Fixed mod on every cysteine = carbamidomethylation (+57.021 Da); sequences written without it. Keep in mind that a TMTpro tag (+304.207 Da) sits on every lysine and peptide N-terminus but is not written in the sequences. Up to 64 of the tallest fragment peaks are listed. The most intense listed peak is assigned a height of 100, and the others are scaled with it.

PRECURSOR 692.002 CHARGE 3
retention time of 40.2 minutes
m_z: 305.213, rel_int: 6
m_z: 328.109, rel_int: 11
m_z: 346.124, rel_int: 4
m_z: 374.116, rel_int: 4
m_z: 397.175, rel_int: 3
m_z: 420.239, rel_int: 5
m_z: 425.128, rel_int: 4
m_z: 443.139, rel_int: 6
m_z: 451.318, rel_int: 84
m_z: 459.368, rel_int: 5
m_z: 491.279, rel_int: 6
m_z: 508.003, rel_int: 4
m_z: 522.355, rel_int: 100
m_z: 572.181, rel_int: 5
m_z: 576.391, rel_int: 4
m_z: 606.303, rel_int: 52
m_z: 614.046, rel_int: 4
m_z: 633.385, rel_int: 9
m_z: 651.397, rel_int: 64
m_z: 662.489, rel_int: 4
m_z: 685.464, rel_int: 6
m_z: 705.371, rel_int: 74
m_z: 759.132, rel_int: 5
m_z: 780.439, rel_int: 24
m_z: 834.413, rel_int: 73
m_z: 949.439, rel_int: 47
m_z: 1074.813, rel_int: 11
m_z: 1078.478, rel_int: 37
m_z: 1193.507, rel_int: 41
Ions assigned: y1 (451.318); y2 (522.355); y3 (651.397); y4 (780.439); b1 (420.239); b2 (491.279); b3 (606.303); b4 (705.371); b5 (834.413); b6 (949.439); b7 (1078.478); b8 (1193.507); y3-H2O (633.385); internal EDT (346.124); internal EDE (374.116); whole tag (305.213)
Best hit: DADVEDEDTEEAK
Conf.: 99%
Mods: only the fixed ones
Chemical formula: C73[13C]14H138N16[15N]4O37
Theoretical neutral mass: 2072.9883 Da
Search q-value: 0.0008
Protein match: RNA helicase aquarius (AQR, O60306)
Protein positions: 763-775
Protein's organism: Homo sapiens
Observed mass: 2072.984 Da
Order taken from the database: none

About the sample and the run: In terms of species, the sample is from Homo sapiens. Proteins were digested with trypsin. The mass spectrometer was Q Exactive.